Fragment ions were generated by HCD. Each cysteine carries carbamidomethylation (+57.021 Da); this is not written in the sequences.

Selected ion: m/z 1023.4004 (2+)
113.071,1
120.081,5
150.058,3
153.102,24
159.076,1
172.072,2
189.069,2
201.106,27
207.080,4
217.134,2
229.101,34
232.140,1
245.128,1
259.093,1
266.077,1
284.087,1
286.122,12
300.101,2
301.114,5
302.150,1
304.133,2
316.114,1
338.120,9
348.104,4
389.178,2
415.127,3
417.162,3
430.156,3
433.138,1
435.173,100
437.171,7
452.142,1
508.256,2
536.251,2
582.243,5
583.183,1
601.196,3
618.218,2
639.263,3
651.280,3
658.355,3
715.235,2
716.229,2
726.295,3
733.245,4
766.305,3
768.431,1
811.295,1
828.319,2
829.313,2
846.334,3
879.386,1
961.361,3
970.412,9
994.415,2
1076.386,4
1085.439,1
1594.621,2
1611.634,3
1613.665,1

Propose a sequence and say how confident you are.
NGEEGMDIDDPFSGFPMGM
Confidence: 99%
Other possibilities: none close

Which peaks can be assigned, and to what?
120.081	imm. F
150.058	y(1)
172.072	b(2)
189.069	y(2)-H2O
201.106	internal-PM-CO
207.080	y(2)
217.134	internal-PF-CO
229.101	internal-PM
245.128	internal-PF
259.093	internal-EE
284.087	b(3)-NH3
286.122	internal-PMG
301.114	b(3)
302.150	internal-GFP
316.114	internal-GEE
338.120	y(3)
417.162	y(4)-H2O
430.156	b(4)
433.138	internal-EGMD
435.173	y(4)
536.251	internal-PFSGF
582.243	y(5)
601.196	b(6)-NH3
618.218	b(6)
639.263	y(6)
715.235	b(7)-H2O
726.295	y(7)
733.245	b(7)
828.319	b(8)-H2O
846.334	b(8)
961.361	b(9)
970.412	y(9)
1076.386	b(10)
1085.439	y(10)
1611.634	b(15)

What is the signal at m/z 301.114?
m/z 301.114 = b(3); the first 3 residues (NGE), charge 1+.

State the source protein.
DnaJ homolog subfamily B member 1 (DNAJB1, P25685), residues 120 to 138.

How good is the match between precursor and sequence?
Calculation gives m/z 1023.3999, hence an error of +0.5 ppm.

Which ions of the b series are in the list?
b2, b3, b4, b6, b7, b8, b9, b10 and b15.